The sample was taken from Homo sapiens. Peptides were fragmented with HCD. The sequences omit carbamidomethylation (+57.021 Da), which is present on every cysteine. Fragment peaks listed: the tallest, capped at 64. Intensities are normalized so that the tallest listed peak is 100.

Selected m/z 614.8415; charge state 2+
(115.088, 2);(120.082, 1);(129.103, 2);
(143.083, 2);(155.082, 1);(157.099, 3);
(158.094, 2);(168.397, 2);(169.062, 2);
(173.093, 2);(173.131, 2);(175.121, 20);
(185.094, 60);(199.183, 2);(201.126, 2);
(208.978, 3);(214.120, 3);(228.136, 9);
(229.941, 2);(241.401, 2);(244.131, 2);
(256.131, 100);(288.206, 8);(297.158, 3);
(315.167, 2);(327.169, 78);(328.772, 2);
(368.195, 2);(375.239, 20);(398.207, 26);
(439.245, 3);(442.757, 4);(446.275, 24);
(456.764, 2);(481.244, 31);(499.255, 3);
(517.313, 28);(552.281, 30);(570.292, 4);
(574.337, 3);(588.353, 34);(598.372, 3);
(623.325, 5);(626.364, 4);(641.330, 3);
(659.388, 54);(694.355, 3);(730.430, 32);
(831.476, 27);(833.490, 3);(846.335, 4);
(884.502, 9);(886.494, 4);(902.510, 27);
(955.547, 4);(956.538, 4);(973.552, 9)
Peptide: (ac)-AAAAATAAAAASIR, probability 0.99
Theoretical neutral mass: 1227.6571 Da; Precursor error: +9.2 ppm; Explained intensity: 93%; Protein's organism: Homo sapiens; Precursor neutral mass: 1227.668 Da
Fragment ions:
(115.088, 2) (AA-CO internal);(120.082, 1) (?);(129.103, 2) (?);
(143.083, 2) (AA internal);(155.082, 1) (AT-H2O internal);(157.099, 3) (a2+);
(158.094, 2) (y1-NH3+);(168.397, 2) (?);(169.062, 2) (?);
(173.093, 2) (AT internal);(173.131, 2) (SI-CO internal);(175.121, 20) (y1+);
(185.094, 60) (b2+);(199.183, 2) (?);(201.126, 2) (SI internal);
(208.978, 3) (?);(214.120, 3) (AAA internal);(228.136, 9) (a3+);
(229.941, 2) (?);(241.401, 2) (?);(244.131, 2) (AAT internal);
(256.131, 100) (b3+);(288.206, 8) (y2+);(297.158, 3) (?);
(315.167, 2) (AAAT internal);(327.169, 78) (b4+);(328.772, 2) (?);
(368.195, 2) (?);(375.239, 20) (y3+);(398.207, 26) (b5+);
(439.245, 3) (?);(442.757, 4) (y10-H2O++);(446.275, 24) (y4+);
(456.764, 2) (?);(481.244, 31) (b6-H2O+);(499.255, 3) (b6+);
(517.313, 28) (y5+);(552.281, 30) (b7-H2O+);(570.292, 4) (b7+);
(574.337, 3) (?);(588.353, 34) (y6+);(598.372, 3) (?);
(623.325, 5) (b8-H2O+);(626.364, 4) (?);(641.330, 3) (b8+);
(659.388, 54) (y7+);(694.355, 3) (b9-H2O+);(730.430, 32) (y8+);
(831.476, 27) (y9+);(833.490, 3) (?);(846.335, 4) (?);
(884.502, 9) (y10-H2O+);(886.494, 4) (?);(902.510, 27) (y10+);
(955.547, 4) (y11-H2O+);(956.538, 4) (?);(973.552, 9) (y11+)